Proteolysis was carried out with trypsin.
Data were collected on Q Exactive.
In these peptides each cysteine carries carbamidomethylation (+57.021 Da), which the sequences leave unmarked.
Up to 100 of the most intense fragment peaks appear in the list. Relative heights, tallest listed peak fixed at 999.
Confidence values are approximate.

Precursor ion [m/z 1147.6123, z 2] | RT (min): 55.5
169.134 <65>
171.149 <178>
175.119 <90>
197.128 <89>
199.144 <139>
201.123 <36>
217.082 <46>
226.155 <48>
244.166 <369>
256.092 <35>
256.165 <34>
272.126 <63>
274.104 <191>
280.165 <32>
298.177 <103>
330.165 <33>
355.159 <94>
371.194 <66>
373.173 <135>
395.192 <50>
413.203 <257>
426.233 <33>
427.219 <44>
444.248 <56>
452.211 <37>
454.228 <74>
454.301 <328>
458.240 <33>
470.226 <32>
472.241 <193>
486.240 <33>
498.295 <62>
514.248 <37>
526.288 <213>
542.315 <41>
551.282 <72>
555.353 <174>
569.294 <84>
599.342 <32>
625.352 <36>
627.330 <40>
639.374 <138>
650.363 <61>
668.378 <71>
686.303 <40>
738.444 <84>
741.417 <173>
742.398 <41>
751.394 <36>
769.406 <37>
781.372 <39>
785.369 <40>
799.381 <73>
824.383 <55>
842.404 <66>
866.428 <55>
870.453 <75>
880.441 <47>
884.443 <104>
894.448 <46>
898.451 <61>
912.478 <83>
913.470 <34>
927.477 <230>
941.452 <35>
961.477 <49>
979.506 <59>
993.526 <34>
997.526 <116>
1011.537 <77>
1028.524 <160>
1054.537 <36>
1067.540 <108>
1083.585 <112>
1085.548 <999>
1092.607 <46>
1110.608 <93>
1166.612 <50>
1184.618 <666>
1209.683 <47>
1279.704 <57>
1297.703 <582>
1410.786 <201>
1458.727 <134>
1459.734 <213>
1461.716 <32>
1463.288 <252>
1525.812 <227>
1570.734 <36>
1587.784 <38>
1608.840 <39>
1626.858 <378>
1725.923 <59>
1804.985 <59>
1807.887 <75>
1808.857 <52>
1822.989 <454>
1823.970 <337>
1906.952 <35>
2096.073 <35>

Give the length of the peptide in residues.
23 residues long.

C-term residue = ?
It is lysine (K).

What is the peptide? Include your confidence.
VVGDTPVTDIIVGTGEGETPLPK
Reliability: secure, 99%

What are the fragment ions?
169.134 (internal-PV-CO), 171.149 (a2), 197.128 (internal-PV), 199.144 (b2), 201.123 (internal-VT), 217.082 (internal-DT), 226.155 (y2-H2O), 244.166 (y2), 256.092 (internal-GDT-H2O), 256.165 (b3), 272.126 (internal-VGD), 274.104 (internal-GDT), 280.165 (internal-TPV-H2O), 298.177 (internal-TPV), 330.165 (internal-TDI), 371.194 (b4), 373.173 (internal-VGDT), 413.203 (internal-DTPV), 444.248 (a5), 454.228 (b5-H2O), 454.301 (y4), 472.241 (b5), 526.288 (internal-PVTDI), 551.282 (b6-H2O), 555.353 (y5), 569.294 (b6), 639.374 (internal-PVTDII), 741.417 (y7), 751.394 (b8-H2O), 769.406 (b8), 866.428 (b9-H2O), 870.453 (y8), 884.443 (b9), 927.477 (y9), 979.506 (b10-H2O), 997.526 (b10), 1028.524 (y10), 1067.540 (y11-H2O), 1085.548 (y11), 1092.607 (b11-H2O), 1110.608 (b11), 1166.612 (y12-H2O), 1184.618 (y12), 1209.683 (b12), 1279.704 (y13-H2O), 1297.703 (y13), 1410.786 (y14), 1525.812 (y15), 1608.840 (y16-H2O), 1626.858 (y16), 1725.923 (y17), 1804.985 (y18-H2O), 1822.989 (y18), 2096.073 (y21)